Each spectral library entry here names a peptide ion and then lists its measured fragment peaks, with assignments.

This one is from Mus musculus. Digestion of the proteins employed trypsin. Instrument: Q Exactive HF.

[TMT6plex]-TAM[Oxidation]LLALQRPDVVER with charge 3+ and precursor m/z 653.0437
101.072 0.12 (imm(Q))
102.056 0.10 (imm(E))
110.072 0.23
112.088 0.16 (imm(R-NH3))
116.071 0.14
120.081 0.07
136.076 0.09
158.093 0.14 (y(1)-NH3)
167.093 0.09
173.150 0.07
175.119 1.00 (y(1))
176.160 0.07
188.160 0.07
213.087 0.12
226.119 0.09
230.170 0.86 (tag ion)
268.141 0.09
268.166 0.07
269.125 0.09
287.135 0.07 (y(2)-NH3)
303.223 0.13 (a(1))
312.155 0.12 (internal PDV)
331.218 0.18 (b(1))
374.260 0.07 (a(2))
376.276 0.33
402.256 0.18 (b(2))
477.324 0.17
485.293 0.26 (b(3)-CH4SO)
502.299 0.62 (y(4))
549.292 0.12 (b(3))
570.384 0.07
589.663 0.11
590.379 0.07
591.834 0.07 (y(10)++)
598.377 0.39 (b(4)-CH4SO)
608.352 0.10
608.685 0.15
618.840 0.10
631.710 0.48 (prec-CH4SO+++)
643.926 0.07
662.376 0.14 (b(4))
696.416 0.55
704.918 0.09 (y(12)++)
711.463 0.31 (b(5)-CH4SO)
714.380 0.51 (y(6))
729.365 0.07
738.376 0.07
745.948 0.07
746.441 0.10
768.948 0.07 (b(12)-H2O++)
782.504 0.25 (b(6)-CH4SO)
846.501 0.11 (b(6))
853.453 0.08 (y(7)-NH3)
860.002 0.07
867.998 0.08
868.498 0.20
869.000 0.23
869.502 0.28
981.512 0.10 (y(8)-NH3)
1094.595 0.10 (y(9)-NH3)
1122.626 0.07
1165.637 0.13 (y(10)-NH3)
1234.697 0.07
1235.706 0.09
Confidence in the match: firm

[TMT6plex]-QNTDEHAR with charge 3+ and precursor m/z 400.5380
102.056 0.26 (imm(E))
110.072 1.00 (imm(H))
111.045 0.04
112.087 0.14 (imm(R-NH3))
113.072 0.04
114.067 0.07
115.087 0.05
116.071 0.06
120.081 0.04
143.082 0.04
156.077 0.03
158.093 0.15 (y(1)-NH3)
166.062 0.03
166.086 0.04
171.077 0.10
173.083 0.03
173.149 0.03
175.119 0.75 (y(1))
176.082 0.04
181.061 0.03
181.108 0.03 (internal HA-CO)
192.111 0.26 (y(3)++)
199.073 0.04
204.377 0.03
209.104 0.15 (internal HA)
216.227 0.04
216.237 0.04
221.104 0.17
229.130 0.12 (y(2)-NH3)
230.171 0.61 (tag ion)
246.156 0.55 (y(2))
247.134 0.03
247.197 0.15
247.627 0.21 (y(4)-H2O++)
249.099 0.25 (internal EH-H2O)
255.647 0.06
256.140 0.03
264.161 0.04
267.109 0.07 (internal EH)
278.159 0.03
313.115 0.03
313.207 0.04
317.203 0.04
330.234 0.25 (a(1))
358.229 0.77 (b(1))
364.124 0.04 (internal DEH-H2O)
366.189 0.05 (y(3)-NH3)
375.257 0.04
376.277 0.06
382.137 0.06 (internal DEH)
383.216 0.33 (y(3))
418.996 0.16
444.279 0.12 (a(2))
472.272 0.44 (b(2))
494.246 0.14 (y(4)-H2O)
512.259 0.25 (y(4))
555.311 0.05 (b(3)-H2O)
573.317 0.03 (b(3))
602.295 0.03
627.286 0.11 (y(5))
664.806 0.03
671.320 0.06 (b(4)-NH3)
688.349 0.23 (b(4))
840.918 0.03
Confidence in the match: firm

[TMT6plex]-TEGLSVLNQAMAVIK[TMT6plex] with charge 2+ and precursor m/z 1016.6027
101.072 0.07 (imm(Q))
110.072 0.28
115.087 0.03
120.081 0.14
136.076 0.07
141.102 0.04
169.097 0.06
173.150 0.05
175.119 0.11
175.157 0.03
176.160 0.07
183.149 0.05
186.153 0.04
188.160 0.10
211.144 0.04
226.119 0.10
230.171 1.00 (tag ion)
240.135 0.05
243.109 0.05
248.181 0.05
303.224 0.04 (a(1))
313.244 0.04
315.260 0.04
329.239 0.03
331.218 0.10 (b(1))
343.255 0.06
376.276 0.61 (y(1))
422.730 0.07
432.267 0.05 (a(2))
436.727 0.05
457.299 0.03
458.281 0.09
460.261 0.13 (b(2))
471.238 0.03
473.330 0.05
475.308 0.05
489.360 0.22 (y(2))
491.303 0.05
493.749 0.12
517.284 0.13 (b(3))
586.333 0.03
587.429 0.04
588.430 0.10 (y(3))
589.337 0.04
602.373 0.11 (a(4))
630.368 0.13 (b(4))
644.365 0.03
648.353 0.04
659.468 0.07 (y(4))
675.424 0.06
689.405 0.04 (a(5))
699.387 0.08 (b(5)-H2O)
717.400 0.25 (b(5))
735.388 0.05
788.474 0.05 (a(6))
790.517 0.05
798.460 0.08 (b(6)-H2O)
816.468 0.16 (b(6))
861.546 0.04 (y(6))
929.550 0.10 (b(7))
1021.517 0.17
1043.598 0.06 (b(8))
1171.651 0.04 (b(9))
1242.691 0.04 (b(10))
Confidence in the match: firm

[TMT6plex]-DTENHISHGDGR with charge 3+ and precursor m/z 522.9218
100.051 0.01
101.072 0.01
102.056 0.01 (imm(E))
110.072 1.00 (imm(H))
112.088 0.04 (imm(R-NH3))
113.071 0.01
115.087 0.02
116.071 0.02
158.093 0.05 (y(1)-NH3)
167.093 0.02 (internal HG-CO)
172.108 0.02
175.119 0.09 (y(1))
195.088 0.04 (internal HG)
197.104 0.04 (internal SH-CO)
207.088 0.03 (internal SH-H2O)
208.072 0.02
215.114 0.03 (y(2)-NH3)
223.156 0.02
224.115 0.02 (internal NH-CO)
225.099 0.13 (internal SH)
230.170 0.07 (tag ion)
232.141 0.41 (y(2))
235.083 0.02
248.181 0.02
252.110 0.02 (internal NH)
271.128 0.03 (y(5)++)
273.213 0.01
282.121 0.02 (internal SHG)
301.059 0.02
310.115 0.03 (internal HGD)
314.644 0.02 (y(6)++)
345.197 0.08 (b(1))
347.168 0.02 (y(3))
384.163 0.01
387.162 0.02 (y(4)-NH3)
390.695 0.01
391.188 0.10
397.147 0.04 (internal SHGD)
399.701 0.08
404.190 0.08 (y(4))
405.188 0.03 (b(5)-NH3++)
413.699 0.06 (b(5)++)
418.250 0.02 (a(2))
446.246 0.06 (b(2))
459.313 0.01
471.195 0.01
481.216 0.02
541.249 0.07 (y(5))
547.293 0.05 (a(3))
568.248 0.02
575.288 0.21 (b(3))
592.316 0.02
610.270 0.02 (y(6)-H2O)
611.253 0.02 (y(6)-NH3)
628.281 0.28 (y(6))
644.308 0.03
661.337 0.15 (a(4))
672.309 0.01 (b(4)-NH3)
688.327 0.03
689.332 0.53 (b(4))
741.365 0.07 (y(7))
798.396 0.06 (a(5))
809.367 0.04 (b(5)-NH3)
826.392 0.05 (b(5))
Confidence in the match: firm

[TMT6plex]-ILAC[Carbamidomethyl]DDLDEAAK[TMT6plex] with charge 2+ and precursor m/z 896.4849
133.043 0.03 (imm(C(cam)))
173.150 0.05
175.157 0.03
176.160 0.05
186.153 0.04
188.160 0.06
229.166 0.04
229.187 0.01
230.170 1.00 (tag ion)
232.075 0.02 (internal AC[Carbamidomethyl])
245.078 0.01 (internal DE)
276.065 0.02 (internal C[Carbamidomethyl]D)
313.244 0.01
314.256 0.02
315.260 0.31 (a(1))
331.256 0.01
342.251 0.02
342.271 0.04
343.254 0.47 (b(1))
344.145 0.01 (internal DDL)
375.275 0.01
376.276 0.26 (y(1))
391.092 0.05 (internal C[Carbamidomethyl]DD)
412.349 0.02
428.344 0.03 (a(2))
447.314 0.17 (y(2))
456.339 0.29 (b(2))
462.128 0.02 (internal AC[Carbamidomethyl]DD)
499.381 0.03 (a(3))
504.176 0.01 (internal C[Carbamidomethyl]DDL)
518.351 0.15 (y(3))
527.376 0.14 (b(3))
575.210 0.02
619.203 0.01
629.382 0.05 (y(4)-H2O)
647.394 0.20 (y(4))
659.414 0.03 (a(4))
687.407 0.04 (b(4))
762.422 0.08 (y(5))
802.434 0.11 (b(5))
803.325 0.01
875.504 0.09 (y(6))
917.461 0.19 (b(6))
990.532 0.08 (y(7))
1030.547 0.02 (b(7))
1105.555 0.03 (y(8))
1145.572 0.12 (b(8))
1246.618 0.02 (a(9))
1265.592 0.03 (y(9))
1274.615 0.06 (b(9))
1336.623 0.05 (y(10))
1345.651 0.03 (b(10))
1416.690 0.02 (b(11))
1449.709 0.04 (y(11))
1633.833 0.02
1634.831 0.04
1637.836 0.03
Confidence in the match: firm